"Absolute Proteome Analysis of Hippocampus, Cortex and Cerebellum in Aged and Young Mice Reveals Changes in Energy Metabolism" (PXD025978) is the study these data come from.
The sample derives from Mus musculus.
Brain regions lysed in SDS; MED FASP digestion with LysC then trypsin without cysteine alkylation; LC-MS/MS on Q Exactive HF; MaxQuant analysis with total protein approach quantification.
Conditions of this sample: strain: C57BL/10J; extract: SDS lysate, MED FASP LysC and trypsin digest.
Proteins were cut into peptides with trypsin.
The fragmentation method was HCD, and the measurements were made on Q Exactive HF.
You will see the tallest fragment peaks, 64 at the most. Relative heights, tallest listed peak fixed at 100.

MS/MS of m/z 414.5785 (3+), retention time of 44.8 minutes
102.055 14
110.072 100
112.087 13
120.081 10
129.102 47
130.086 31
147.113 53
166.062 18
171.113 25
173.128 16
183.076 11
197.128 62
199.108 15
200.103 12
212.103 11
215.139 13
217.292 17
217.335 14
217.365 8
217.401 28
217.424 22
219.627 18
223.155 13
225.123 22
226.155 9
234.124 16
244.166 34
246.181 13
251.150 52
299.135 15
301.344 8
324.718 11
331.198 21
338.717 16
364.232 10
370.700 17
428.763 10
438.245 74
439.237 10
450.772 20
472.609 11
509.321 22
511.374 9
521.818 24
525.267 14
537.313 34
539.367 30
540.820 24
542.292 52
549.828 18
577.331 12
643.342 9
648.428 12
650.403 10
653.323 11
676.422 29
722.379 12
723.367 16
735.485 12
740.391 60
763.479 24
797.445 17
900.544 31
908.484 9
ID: AQLLRVEGEVK [highly likely]
Mods: none; Chemical formula: C54H96N16O17; Theoretical neutral mass: 1240.7139 Da; Error: -0.2 ppm; Backbone bonds with an ion: 3 of 10; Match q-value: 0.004; Protein's organism: Mus musculus; Residues the ladder does not order: A1-Q2, L3-E9
Ion assignments:
- 102.055: E immonium
- 112.087: R-NH3 immonium
- 129.102: y1-H2O
- 130.086: y1-NH3
- 147.113: y1
- 183.076: b2-NH3
- 200.103: b2
- 246.181: y2
- 521.818: y9++
- 577.331: y10-NH3++
- 643.342: y6-NH3